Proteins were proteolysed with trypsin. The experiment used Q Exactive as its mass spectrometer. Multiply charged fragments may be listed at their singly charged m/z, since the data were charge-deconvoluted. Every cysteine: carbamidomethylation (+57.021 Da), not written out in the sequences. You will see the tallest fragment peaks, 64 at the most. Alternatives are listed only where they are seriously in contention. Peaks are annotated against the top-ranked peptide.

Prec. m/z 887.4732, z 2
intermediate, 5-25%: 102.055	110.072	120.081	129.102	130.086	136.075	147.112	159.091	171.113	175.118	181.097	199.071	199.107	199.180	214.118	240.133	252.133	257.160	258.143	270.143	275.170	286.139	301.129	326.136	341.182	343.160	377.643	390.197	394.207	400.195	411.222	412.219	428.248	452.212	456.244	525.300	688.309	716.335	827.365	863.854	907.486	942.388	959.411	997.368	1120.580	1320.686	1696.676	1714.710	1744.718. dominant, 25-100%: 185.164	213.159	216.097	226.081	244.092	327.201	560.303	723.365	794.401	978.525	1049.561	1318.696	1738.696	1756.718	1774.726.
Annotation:
y1 +K: 147.11
y2 +Q: 275.17
y3 +D: 390.20
y5 +GL: 560.30
y6 +Y: 723.37
y7 +A: 794.40
y8 +I: 907.49
y9 +A: 978.53
y10 +A: 1049.56
y13 +PTA: 1318.70
b2 +IV: 213.16
b3 +N: 327.20
b4 +E: 456.24
y1-18: 129.10
y1-17: 130.09
y2-18: 257.16
y2-17: 258.14
a2: 185.16
a4: 428.25
internal GL: 171.11
internal PT-18: 181.10
internal PT: 199.11
internal VN: 214.12
internal NE-28: 216.10
internal NE-18: 226.08
internal NE: 244.09
internal PTA-18: 252.13
internal PTA: 270.14
internal GLD: 286.14
internal PTAA: 341.18
internal VNE: 343.16
internal PTAAA: 412.22
internal PTAAAI: 525.30
E immonium: 102.06
Y immonium: 136.08
Leading candidate: IVNEPTAAAIAYGLDQK
Confidence in the match: secure
Molecular formula: C79H128N20O26; Calculated mass: 1772.9309 Da; Share of listed intensity explained: 67%; Cleavages seen: 12 of 16; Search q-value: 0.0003; Neutral mass: 1772.932 Da